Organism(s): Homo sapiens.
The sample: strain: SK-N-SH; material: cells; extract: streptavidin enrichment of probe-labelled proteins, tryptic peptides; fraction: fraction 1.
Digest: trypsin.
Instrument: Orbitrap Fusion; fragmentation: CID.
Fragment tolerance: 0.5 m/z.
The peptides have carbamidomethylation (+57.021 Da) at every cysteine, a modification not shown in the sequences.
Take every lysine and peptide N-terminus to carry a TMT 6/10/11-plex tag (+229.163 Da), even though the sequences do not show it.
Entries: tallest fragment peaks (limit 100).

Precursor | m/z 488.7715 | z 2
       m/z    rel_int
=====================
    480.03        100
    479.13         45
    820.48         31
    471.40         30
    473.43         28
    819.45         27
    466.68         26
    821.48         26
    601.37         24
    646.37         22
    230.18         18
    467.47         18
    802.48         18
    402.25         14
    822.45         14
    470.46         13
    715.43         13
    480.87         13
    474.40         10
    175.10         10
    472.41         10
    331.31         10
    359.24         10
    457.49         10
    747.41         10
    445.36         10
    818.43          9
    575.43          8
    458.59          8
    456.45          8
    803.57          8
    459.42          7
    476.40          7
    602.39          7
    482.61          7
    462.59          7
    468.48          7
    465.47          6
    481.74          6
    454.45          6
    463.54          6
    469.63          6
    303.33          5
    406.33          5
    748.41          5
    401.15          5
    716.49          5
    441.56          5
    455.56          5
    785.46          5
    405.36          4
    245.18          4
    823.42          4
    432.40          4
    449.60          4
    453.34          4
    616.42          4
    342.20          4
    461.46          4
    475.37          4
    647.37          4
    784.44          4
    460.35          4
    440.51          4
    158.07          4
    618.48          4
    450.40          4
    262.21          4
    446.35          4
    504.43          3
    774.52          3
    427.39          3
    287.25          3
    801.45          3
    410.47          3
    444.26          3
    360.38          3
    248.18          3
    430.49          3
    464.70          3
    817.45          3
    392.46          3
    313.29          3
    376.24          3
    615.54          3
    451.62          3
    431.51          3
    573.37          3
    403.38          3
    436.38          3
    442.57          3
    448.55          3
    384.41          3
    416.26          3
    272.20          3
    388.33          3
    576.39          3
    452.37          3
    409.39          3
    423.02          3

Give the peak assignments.
- 175.10: y1 +R
- 262.21: y2 +S
- 376.24: y3 +N
- 575.43: y5 +AQ
- 646.37: y6 +A
- 331.31: b1 +T
- 402.25: b2 +A
- 473.43: b3 +A
- 601.37: b4 +Q
- 715.43: b5 +N
- 802.48: b6 +S
- 245.18: y2-NH3
- 359.24: y3-NH3
- 784.44: b6-H2O
- 785.46: b6-NH3
- 303.33: a1
- 445.36: a3
- 480.03: prec-H2O++
- 360.38: y3-NH3 iso1
- 403.38: b2 iso1
- 474.40: b3 iso1
- 576.39: y5 iso1
- 602.39: b4 iso1
- 647.37: y6 iso1
- 716.49: b5 iso1
- 803.57: b6 iso1

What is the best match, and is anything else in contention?
1. TAAQNSR | high

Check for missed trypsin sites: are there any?
Zero missed sites.

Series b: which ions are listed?
b1, b2, b3, b4, b5 and b6.

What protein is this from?
HEAT repeat-containing protein 5B (HEATR5B, Q9P2D3), residues 540 to 546.